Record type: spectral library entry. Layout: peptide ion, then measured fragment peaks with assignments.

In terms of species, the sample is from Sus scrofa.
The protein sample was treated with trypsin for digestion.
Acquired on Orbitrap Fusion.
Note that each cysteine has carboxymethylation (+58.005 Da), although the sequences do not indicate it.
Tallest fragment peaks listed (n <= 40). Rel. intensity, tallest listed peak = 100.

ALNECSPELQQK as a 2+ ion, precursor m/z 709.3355
```text
147.113=7 y1
157.133=49 a2
185.128=19 b2
216.098=11 int. NE-CO
226.082=14 int. NE-H2O
228.134=5 int. LN
244.093=33 int. NE
257.161=5 y2-H2O
258.145=9 y2-NH3
275.172=11 y2
299.172=21 b3
371.710=4 y6++
385.220=10 y3-H2O
386.205=12 y3-NH3
400.147=5
400.219=4 a4
403.231=13 y3
405.108=13 int. NEC
411.189=4 b4-NH3
428.215=14 b4
468.245=7 int. PELQ
516.315=18 y4
544.209=5
589.231=4 b5
599.265=9
645.355=5 y5
676.263=4 b6
725.384=4 y6-NH3
742.410=98 y6
812.423=4 y7-NH3
829.443=75 y7
972.445=4 y8-H2O
973.435=6 y8-NH3
990.456=100 y8
1101.487=8 y9-H2O
1119.497=35 y9
1129.485=6
1216.516=11 y10-NH3
1233.541=36 y10
1357.590=4
```
Reliability: firm, 99%

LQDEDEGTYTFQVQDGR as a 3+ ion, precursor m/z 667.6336
```text
173.459=29
173.468=100
175.118=10 y1
221.103=16
221.128=12
232.140=36 y2
237.122=10
242.150=21 b2
261.160=15
341.018=39
342.016=10
342.674=10 y6-H2O++
347.169=14 y3
355.070=35
357.179=10 b3
359.029=55
384.668=10
429.090=45
475.227=47 y4
574.297=78 y5
576.744=9
596.280=16
596.612=29
601.248=9 b5
601.896=9
618.264=9
652.801=23
658.799=12
685.330=23 y6-NH3
702.355=56 y6
715.285=9
784.370=9
849.425=53 y7
870.350=24 b8-H2O
888.371=16
889.363=9
950.471=34 y8
959.444=27
1114.537=9
1134.438=11
```
Reliability: firm, 99%

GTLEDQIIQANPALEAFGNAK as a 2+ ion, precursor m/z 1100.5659
```text
254.150=12 b3-H2O
357.177=7 int. DQI
383.193=16 b4-H2O
389.214=22 y4
401.204=7 b4
486.220=10 int. LEDQ
496.278=13
498.221=8 b5-H2O
516.232=9 b5
536.284=22 y5
599.300=7
607.321=31 y6
626.280=18 b6-H2O
627.275=9
644.290=18 b6
712.359=11
722.343=8
729.379=9 a7
736.364=24 y7
739.364=29 b7-H2O
744.392=7
757.374=40 b7
849.446=16 y8
852.447=15 b8-H2O
870.457=18 b8
871.448=10
998.514=7 b9
999.519=7 y10-H2O
1000.514=7 y10-NH3
1017.537=100 y10
1051.543=7 b10-H2O
1069.552=12 b10
1131.580=65 y11
1202.616=68 y12
1219.608=9
1313.651=28 y13-NH3
1330.675=62 y13
1443.759=79 y14
1456.790=21
1556.844=18 y15
```
Reliability: firm, 99%